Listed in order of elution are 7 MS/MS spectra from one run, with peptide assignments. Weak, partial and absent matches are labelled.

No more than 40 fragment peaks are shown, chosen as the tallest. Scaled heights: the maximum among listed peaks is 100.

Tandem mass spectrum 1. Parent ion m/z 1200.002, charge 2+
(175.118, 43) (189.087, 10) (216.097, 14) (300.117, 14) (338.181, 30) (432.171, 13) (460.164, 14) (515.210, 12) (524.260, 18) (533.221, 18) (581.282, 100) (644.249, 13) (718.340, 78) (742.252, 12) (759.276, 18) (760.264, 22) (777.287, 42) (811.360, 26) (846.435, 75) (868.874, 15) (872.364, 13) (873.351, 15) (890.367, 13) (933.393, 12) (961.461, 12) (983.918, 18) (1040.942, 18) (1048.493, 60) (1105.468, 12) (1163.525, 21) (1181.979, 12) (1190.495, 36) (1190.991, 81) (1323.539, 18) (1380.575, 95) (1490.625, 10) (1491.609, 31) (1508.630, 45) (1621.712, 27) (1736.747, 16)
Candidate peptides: {"STENTEDIQGC[Carbamidomethyl]DSDKHGWYR isolated at M+1": "almost certain"}
Monoisotopic mass: 2396.9928 Da | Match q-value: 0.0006
Assignments:
(175.118, 43)(y1) (189.087, 10)(b2) (216.097, 14)(int(NT)) (300.117, 14)(b3-H2O) (338.181, 30)(y2) (432.171, 13)(b4) (460.164, 14)(int(NTED)) (515.210, 12)(b5-H2O) (524.260, 18)(y3) (533.221, 18)(b5) (581.282, 100)(y4) (644.249, 13)(b6-H2O) (718.340, 78)(y5) (742.252, 12)(?) (759.276, 18)(b7-H2O) (760.264, 22)(b7-NH3) (777.287, 42)(b7) (811.360, 26)(y13++) (846.435, 75)(y6) (868.874, 15)(y14++) (872.364, 13)(b8-H2O) (873.351, 15)(b8-NH3) (890.367, 13)(b8) (933.393, 12)(y15++) (961.461, 12)(y7) (983.918, 18)(y16++) (1040.942, 18)(y17++) (1048.493, 60)(y8) (1105.468, 12)(y18++) (1163.525, 21)(y9) (1181.979, 12)(?) (1190.495, 36)(prec-H2O++) (1190.991, 81)(prec-NH3++) (1323.539, 18)(y10) (1380.575, 95)(y11) (1490.625, 10)(y12-H2O) (1491.609, 31)(y12-NH3) (1508.630, 45)(y12) (1621.712, 27)(y13) (1736.747, 16)(y14)

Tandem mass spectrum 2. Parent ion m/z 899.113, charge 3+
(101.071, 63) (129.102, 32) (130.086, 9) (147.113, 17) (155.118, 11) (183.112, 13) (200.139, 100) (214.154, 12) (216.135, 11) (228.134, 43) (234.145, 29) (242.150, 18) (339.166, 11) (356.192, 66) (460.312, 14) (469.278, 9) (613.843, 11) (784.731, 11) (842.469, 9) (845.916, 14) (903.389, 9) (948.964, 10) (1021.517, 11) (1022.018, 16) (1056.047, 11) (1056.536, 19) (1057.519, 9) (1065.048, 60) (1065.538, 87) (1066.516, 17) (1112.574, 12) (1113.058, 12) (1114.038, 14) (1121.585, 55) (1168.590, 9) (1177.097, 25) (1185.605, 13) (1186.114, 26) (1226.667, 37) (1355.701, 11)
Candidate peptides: {"NLQISNEDLSKEPS[Phospho]ISREDLISK": "about even", "NLQISNEDLSKEPSIS[Phospho]REDLISK": "about even"}
Assignments (top candidate):
(101.071, 63)(Imm-Q) (129.102, 32)(y1-H2O) (130.086, 9)(y1-NH3) (147.113, 17)(y1) (155.118, 11)(?) (183.112, 13)(?) (200.139, 100)(a2) (214.154, 12)(int(LQ-CO)) (216.135, 11)(y2-H2O) (228.134, 43)(b2) (234.145, 29)(y2) (242.150, 18)(int(LQ)) (339.166, 11)(b3-NH3) (356.192, 66)(b3) (460.312, 14)(y4) (469.278, 9)(b4) (613.843, 11)(y11-H3PO4++) (784.731, 11)(?) (842.469, 9)(y7-H2O) (845.916, 14)(?) (903.389, 9)(?) (948.964, 10)(y16++) (1021.517, 11)(y18-H3PO4++) (1022.018, 16)(y18-H3PO4++ iso1) (1056.047, 11)(?) (1056.536, 19)(?) (1057.519, 9)(?) (1065.048, 60)(?) (1065.538, 87)(?) (1066.516, 17)(?) (1112.574, 12)(?) (1113.058, 12)(?) (1114.038, 14)(?) (1121.585, 55)(y20-H3PO4++) (1168.590, 9)(?) (1177.097, 25)(?) (1185.605, 13)(y21-H3PO4++) (1186.114, 26)(y21-H3PO4++ iso1) (1226.667, 37)(y11-H3PO4) (1355.701, 11)(?)

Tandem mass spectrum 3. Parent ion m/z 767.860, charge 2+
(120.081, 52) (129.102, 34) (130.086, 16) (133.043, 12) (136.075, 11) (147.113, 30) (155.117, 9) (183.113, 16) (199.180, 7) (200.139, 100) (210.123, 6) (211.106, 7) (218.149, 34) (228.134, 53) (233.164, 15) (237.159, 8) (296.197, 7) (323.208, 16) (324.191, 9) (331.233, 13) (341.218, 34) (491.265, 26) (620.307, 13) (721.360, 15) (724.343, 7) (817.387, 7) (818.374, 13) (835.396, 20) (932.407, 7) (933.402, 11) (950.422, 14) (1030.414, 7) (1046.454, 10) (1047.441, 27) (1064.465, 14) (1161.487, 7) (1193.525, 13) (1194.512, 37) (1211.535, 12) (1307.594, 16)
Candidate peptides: {"NLLFN[Ammonia-loss]DNTEC[Carbamidomethyl]LAK": "more likely than not"}
Assignments:
(120.081, 52)(Imm-F) (129.102, 34)(y1-H2O) (130.086, 16)(y1-NH3) (133.043, 12)(Imm-C(cam)) (136.075, 11)(?) (147.113, 30)(y1) (155.117, 9)(?) (183.113, 16)(?) (199.180, 7)(?) (200.139, 100)(a2) (210.123, 6)(b2-H2O) (211.106, 7)(b2-NH3) (218.149, 34)(y2) (228.134, 53)(b2) (233.164, 15)(?) (237.159, 8)(?) (296.197, 7)(?) (323.208, 16)(b3-H2O) (324.191, 9)(b3-NH3) (331.233, 13)(y3) (341.218, 34)(b3) (491.265, 26)(y4) (620.307, 13)(y5) (721.360, 15)(y6) (724.343, 7)(?) (817.387, 7)(y7-H2O) (818.374, 13)(y7-NH3) (835.396, 20)(y7) (932.407, 7)(y8-H2O) (933.402, 11)(y8-NH3) (950.422, 14)(y8) (1030.414, 7)(y9-NH3) (1046.454, 10)(?) (1047.441, 27)(y9) (1064.465, 14)(?) (1161.487, 7)(?) (1193.525, 13)(?) (1194.512, 37)(y10) (1211.535, 12)(?) (1307.594, 16)(y11)

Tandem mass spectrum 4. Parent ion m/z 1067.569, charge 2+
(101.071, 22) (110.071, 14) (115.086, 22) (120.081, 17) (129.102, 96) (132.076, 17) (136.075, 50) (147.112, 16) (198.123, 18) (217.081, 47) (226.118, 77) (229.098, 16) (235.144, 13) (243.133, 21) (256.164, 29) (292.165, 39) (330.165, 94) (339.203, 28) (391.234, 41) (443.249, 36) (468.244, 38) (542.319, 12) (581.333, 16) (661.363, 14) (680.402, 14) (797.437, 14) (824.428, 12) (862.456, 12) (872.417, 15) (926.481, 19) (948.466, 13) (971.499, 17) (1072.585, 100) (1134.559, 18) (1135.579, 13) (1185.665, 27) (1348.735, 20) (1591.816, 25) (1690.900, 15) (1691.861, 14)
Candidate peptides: {"SELLVDQYLPLTKDELEK isolated at M+1": "almost certain"}
Monoisotopic mass: 2132.1253 Da | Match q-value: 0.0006
Assignments:
(101.071, 22)(Imm-Q) (110.071, 14)(?) (115.086, 22)(?) (120.081, 17)(?) (129.102, 96)(y1-H2O) (132.076, 17)(?) (136.075, 50)(Imm-Y) (147.112, 16)(y1) (198.123, 18)(?) (217.081, 47)(b2) (226.118, 77)(?) (229.098, 16)(?) (235.144, 13)(?) (243.133, 21)(int(EL)) (256.164, 29)(?) (292.165, 39)(?) (330.165, 94)(b3) (339.203, 28)(?) (391.234, 41)(?) (443.249, 36)(b4) (468.244, 38)(?) (542.319, 12)(b5) (581.333, 16)(?) (661.363, 14)(?) (680.402, 14)(?) (797.437, 14)(?) (824.428, 12)(?) (862.456, 12)(y7) (872.417, 15)(?) (926.481, 19)(?) (948.466, 13)(b8) (971.499, 17)(?) (1072.585, 100)(y9) (1134.559, 18)(?) (1135.579, 13)(?) (1185.665, 27)(y10) (1348.735, 20)(y11) (1591.816, 25)(y13) (1690.900, 15)(y14) (1691.861, 14)(?)

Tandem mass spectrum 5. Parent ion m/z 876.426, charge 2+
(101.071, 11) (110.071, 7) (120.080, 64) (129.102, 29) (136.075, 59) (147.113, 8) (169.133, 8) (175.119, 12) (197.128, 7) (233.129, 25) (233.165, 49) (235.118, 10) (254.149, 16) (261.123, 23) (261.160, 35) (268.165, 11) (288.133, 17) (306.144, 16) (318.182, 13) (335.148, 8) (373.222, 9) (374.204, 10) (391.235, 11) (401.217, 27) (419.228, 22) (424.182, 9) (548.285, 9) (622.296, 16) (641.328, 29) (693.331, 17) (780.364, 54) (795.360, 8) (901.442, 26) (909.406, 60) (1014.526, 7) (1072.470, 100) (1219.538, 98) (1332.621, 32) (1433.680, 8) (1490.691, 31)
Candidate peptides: {"IFGTLFYESASSIC[Carbamidomethyl]R isolated at M+1": "almost certain"}
Monoisotopic mass: 1749.8396 Da | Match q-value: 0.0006
Assignments:
(101.071, 11)(?) (110.071, 7)(?) (120.080, 64)(Imm-F) (129.102, 29)(?) (136.075, 59)(Imm-Y) (147.113, 8)(?) (169.133, 8)(?) (175.119, 12)(y1) (197.128, 7)(?) (233.129, 25)(?) (233.165, 49)(a2) (235.118, 10)(?) (254.149, 16)(?) (261.123, 23)(?) (261.160, 35)(b2) (268.165, 11)(?) (288.133, 17)(int(FGT-H2O)) (306.144, 16)(int(FGT)) (318.182, 13)(b3) (335.148, 8)(y2) (373.222, 9)(?) (374.204, 10)(?) (391.235, 11)(a4) (401.217, 27)(b4-H2O) (419.228, 22)(b4) (424.182, 9)(?) (548.285, 9)(?) (622.296, 16)(y5) (641.328, 29)(?) (693.331, 17)(y6) (780.364, 54)(y7) (795.360, 8)(?) (901.442, 26)(?) (909.406, 60)(y8) (1014.526, 7)(?) (1072.470, 100)(y9) (1219.538, 98)(y10) (1332.621, 32)(y11) (1433.680, 8)(y12) (1490.691, 31)(y13)

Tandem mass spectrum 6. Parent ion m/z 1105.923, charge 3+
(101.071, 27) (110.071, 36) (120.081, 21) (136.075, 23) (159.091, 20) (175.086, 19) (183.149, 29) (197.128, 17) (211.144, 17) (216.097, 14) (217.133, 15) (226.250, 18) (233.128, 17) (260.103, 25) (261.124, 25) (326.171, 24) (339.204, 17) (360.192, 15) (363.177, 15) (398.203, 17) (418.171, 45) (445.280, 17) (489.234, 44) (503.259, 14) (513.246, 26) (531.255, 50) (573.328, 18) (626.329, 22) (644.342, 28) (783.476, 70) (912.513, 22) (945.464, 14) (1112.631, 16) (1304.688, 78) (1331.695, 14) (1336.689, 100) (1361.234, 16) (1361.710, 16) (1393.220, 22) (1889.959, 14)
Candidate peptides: {"SAGW[Oxidation]IIPM[Oxidation]GILRPYLSWTESLEPLQGAVAK": "less likely", "SAGW[Oxidation]IIP[Oxidation]MGILRPYLSWTESLEPLQGAVAK": "less likely", "SAGW[Oxidation]IIPMGILRPYLSW[Oxidation]TESLEPLQGAVAK": "less likely", "SAGW[Oxidation]IIPMGILRP[Oxidation]YLSWTESLEPLQGAVAK": "less likely"}
Assignments (top candidate):
(101.071, 27)(Imm-Q) (110.071, 36)(?) (120.081, 21)(?) (136.075, 23)(Imm-Y) (159.091, 20)(Imm-W) (175.086, 19)(?) (183.149, 29)(int(IP-CO)) (197.128, 17)(?) (211.144, 17)(int(IP)) (216.097, 14)(b3) (217.133, 15)(?) (226.250, 18)(?) (233.128, 17)(int(PY-CO)) (260.103, 25)(int(GW[Oxidation])) (261.124, 25)(int(PY)) (326.171, 24)(?) (339.204, 17)(int(PLQ)) (360.192, 15)(?) (363.177, 15)(?) (398.203, 17)(?) (418.171, 45)(b4) (445.280, 17)(y5) (489.234, 44)(?) (503.259, 14)(a5) (513.246, 26)(b5-H2O) (531.255, 50)(b5) (573.328, 18)(y6) (626.329, 22)(b6-H2O) (644.342, 28)(b6) (783.476, 70)(y8) (912.513, 22)(y9) (945.464, 14)(b9) (1112.631, 16)(y11) (1304.688, 78)(?) (1331.695, 14)(?) (1336.689, 100)(y24++) (1361.234, 16)(?) (1361.710, 16)(?) (1393.220, 22)(?) (1889.959, 14)(?)

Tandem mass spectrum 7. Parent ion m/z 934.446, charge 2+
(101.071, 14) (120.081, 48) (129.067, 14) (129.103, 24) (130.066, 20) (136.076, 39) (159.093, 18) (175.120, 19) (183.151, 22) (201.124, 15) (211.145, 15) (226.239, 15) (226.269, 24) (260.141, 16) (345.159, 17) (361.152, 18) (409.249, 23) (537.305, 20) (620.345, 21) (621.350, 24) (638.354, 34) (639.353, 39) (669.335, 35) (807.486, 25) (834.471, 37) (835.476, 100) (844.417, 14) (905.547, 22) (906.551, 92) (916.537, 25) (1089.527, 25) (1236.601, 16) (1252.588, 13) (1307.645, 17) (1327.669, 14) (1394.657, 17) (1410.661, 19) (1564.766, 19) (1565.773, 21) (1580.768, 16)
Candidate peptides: unidentified

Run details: Proteins were digested with trypsin. Spectrometer: Orbitrap Exploris 480.